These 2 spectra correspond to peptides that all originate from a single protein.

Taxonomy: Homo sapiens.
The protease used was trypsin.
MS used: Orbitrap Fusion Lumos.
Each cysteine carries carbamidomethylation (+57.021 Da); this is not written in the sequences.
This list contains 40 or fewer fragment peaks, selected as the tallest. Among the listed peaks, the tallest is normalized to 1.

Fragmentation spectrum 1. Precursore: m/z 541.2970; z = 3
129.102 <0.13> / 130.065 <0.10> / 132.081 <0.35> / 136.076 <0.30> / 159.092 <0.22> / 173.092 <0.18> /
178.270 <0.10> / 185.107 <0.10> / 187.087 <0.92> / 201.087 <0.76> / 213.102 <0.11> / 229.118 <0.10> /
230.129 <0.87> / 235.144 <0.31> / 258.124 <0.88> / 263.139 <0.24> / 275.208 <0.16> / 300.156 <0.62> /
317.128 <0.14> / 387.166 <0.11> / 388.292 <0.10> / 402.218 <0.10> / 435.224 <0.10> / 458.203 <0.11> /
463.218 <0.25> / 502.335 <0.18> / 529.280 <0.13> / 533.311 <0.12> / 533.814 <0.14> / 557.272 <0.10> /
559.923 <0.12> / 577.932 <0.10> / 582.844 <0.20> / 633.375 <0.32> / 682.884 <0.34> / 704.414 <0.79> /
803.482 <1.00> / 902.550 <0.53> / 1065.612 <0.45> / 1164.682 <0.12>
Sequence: AWAEVYVVAMNIKK
Posterior probability: 99%
Ions assigned: 275.208 = y_2 +KK, 388.292 = y_3 +I, 502.335 = y_4 +N, 633.375 = y_5 +M, 704.414 = y_6 +A, 803.482 = y_7 +V, 902.550 = y_8 +V, 1065.612 = y_9 +Y, 533.311 = y_9++, 1164.682 = y_10 +V, 582.844 = y_10++, 682.884 = y_12++ +AE, 258.124 = b_2 +AW, 458.203 = b_4 +AE, 557.272 = b_5 +V, 129.102 = y_1-H2O, 230.129 = a_2, 529.280 = a_5, 173.092 = internal-AE-CO, 201.087 = internal-AE, 229.118 = internal-EV, 235.144 = internal-VY-CO, 263.139 = internal-VY, 300.156 = internal-AEV, 317.128 = internal-AMN, 387.166 = internal-WAE, 463.218 = internal-AEVY, 136.076 = immonium Y, 159.092 = immonium W, 533.814 = y_9++ isotope

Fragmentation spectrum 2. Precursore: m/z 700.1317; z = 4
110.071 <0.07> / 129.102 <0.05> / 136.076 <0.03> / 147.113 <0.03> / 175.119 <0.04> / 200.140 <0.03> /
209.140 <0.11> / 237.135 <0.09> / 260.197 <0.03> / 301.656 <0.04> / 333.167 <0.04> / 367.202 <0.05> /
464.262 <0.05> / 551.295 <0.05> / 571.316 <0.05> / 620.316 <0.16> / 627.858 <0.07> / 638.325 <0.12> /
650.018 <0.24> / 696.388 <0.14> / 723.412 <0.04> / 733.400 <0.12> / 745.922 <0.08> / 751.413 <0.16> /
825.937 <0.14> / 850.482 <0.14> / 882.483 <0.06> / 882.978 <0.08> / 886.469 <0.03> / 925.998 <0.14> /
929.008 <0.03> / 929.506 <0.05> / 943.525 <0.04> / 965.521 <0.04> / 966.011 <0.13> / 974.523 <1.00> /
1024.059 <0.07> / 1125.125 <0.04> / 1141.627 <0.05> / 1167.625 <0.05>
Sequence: HVNLSSLVPSLCVHLCSSHLLLRR
Posterior probability: 99%
Ions assigned: 175.119 = y_1 +R, 1141.627 = y_9, 571.316 = y_9++, 627.858 = y_10++ +L, 696.388 = y_11++ +H, 745.922 = y_12++ +V, 825.937 = y_13++ +C, 882.483 = y_14++ +L, 925.998 = y_15++ +S, 974.523 = y_16++ +P, 650.018 = y_16+++, 1024.059 = y_17++ +V, 1167.625 = y_20++ +SSL, 237.135 = b_2 +HV, 464.262 = b_4 +NL, 551.295 = b_5 +S, 638.325 = b_6 +S, 751.413 = b_7 +L, 850.482 = b_8 +V, 965.521 = y_16-H2O++, 966.011 = y_16-NH3++, 333.167 = b_3-H2O, 620.316 = b_6-H2O, 733.400 = b_7-H2O, 367.202 = b_7-H2O++, 209.140 = a_2, 723.412 = a_7, 110.071 = immonium H, 882.978 = y_14++ isotope

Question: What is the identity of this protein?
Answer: HEAT repeat-containing protein 5B (HEATR5B, Q9P2D3).